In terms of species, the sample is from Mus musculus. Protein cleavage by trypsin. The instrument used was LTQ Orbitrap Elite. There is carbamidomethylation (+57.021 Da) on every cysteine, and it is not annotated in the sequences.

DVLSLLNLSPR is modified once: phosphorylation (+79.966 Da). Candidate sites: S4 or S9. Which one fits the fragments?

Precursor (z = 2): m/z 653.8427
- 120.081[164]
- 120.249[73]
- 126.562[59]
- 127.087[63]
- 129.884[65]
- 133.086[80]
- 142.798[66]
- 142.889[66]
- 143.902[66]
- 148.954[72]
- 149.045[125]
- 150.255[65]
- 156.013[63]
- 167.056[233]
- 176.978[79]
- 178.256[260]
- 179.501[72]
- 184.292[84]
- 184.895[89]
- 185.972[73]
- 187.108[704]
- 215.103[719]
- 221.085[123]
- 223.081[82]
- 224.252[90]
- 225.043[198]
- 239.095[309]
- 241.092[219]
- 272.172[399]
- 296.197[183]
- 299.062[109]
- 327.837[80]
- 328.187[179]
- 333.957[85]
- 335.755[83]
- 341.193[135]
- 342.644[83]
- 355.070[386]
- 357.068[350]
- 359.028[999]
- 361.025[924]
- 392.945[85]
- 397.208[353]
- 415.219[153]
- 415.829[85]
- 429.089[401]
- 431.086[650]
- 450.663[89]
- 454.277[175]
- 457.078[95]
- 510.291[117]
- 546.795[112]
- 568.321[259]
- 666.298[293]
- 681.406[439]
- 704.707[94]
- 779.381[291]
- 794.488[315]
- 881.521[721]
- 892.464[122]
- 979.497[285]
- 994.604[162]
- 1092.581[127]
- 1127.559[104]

The assignment to S9 agrees with b4 at 415.219, y5 at 666.298 and y6 at 779.381, while the assignment to S4 does not. Site: S9. Peptide: DVLSLLNLS[+79.9663]PR.

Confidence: 99%
Labelled peaks:
a2	187.11
b2	215.10
y2	272.17
b3	328.19
y3-H3PO4	341.19
b4-H2O	397.21
b4	415.22
y4-H3PO4	454.28
b5-H2O	510.29
y9++	546.80
y5-H3PO4	568.32
y5	666.30
y6-H3PO4	681.41
y6	779.38
y7-H3PO4	794.49
y8-H3PO4	881.52
y7	892.46
y8	979.50
y9-H3PO4	994.60
y9	1092.58